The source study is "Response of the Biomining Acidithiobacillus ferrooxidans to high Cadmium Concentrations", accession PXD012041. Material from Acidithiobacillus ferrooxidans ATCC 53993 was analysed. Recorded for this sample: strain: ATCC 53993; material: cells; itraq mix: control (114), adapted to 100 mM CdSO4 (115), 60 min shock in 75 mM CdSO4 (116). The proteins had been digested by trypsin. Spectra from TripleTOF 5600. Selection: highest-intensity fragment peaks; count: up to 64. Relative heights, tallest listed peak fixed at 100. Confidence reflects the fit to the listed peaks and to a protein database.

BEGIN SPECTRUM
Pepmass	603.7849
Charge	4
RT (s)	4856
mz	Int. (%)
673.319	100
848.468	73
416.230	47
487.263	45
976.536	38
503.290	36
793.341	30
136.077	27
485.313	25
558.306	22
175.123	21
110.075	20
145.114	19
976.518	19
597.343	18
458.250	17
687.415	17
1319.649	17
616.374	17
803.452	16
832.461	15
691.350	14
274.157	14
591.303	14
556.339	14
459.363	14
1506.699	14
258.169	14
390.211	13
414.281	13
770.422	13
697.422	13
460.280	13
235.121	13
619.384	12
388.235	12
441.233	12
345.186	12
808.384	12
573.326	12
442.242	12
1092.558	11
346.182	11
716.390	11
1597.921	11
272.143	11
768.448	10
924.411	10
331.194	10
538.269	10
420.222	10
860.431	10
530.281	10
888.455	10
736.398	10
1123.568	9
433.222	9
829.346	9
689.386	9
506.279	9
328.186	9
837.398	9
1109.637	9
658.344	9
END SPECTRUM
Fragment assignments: 458.250 = y3+ +PWR, 848.468 = y6+ +PHR, 1319.649 = y11+, 274.157 = b1+ +[iTRAQ4plex]-E, 345.186 = b2+ +A, 416.230 = b3+ +A, 487.263 = b4+ +A, 558.306 = b5+ +A, 673.319 = b6+ +D, 441.233 = y3-NH3+, 388.235 = a3+, 136.077 = immonium Y
Peptide matches:
1) [iTRAQ4plex]-EAAAADYAADLDGADPHRPWR [90%]
PTMs: an iTRAQ 4-plex tag on the N-terminus
Monoisotopic mass: 2411.1376 Da
Mass error: -11.2 ppm
Bond coverage: 9 of 20
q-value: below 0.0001
Protein match: Uncharacterized protein (DN052_02075, A0A2W1K7Q7)
Protein positions: 151-171
Order taken from the database: Y7-D10, L11-D15, P16-R18, P19-R21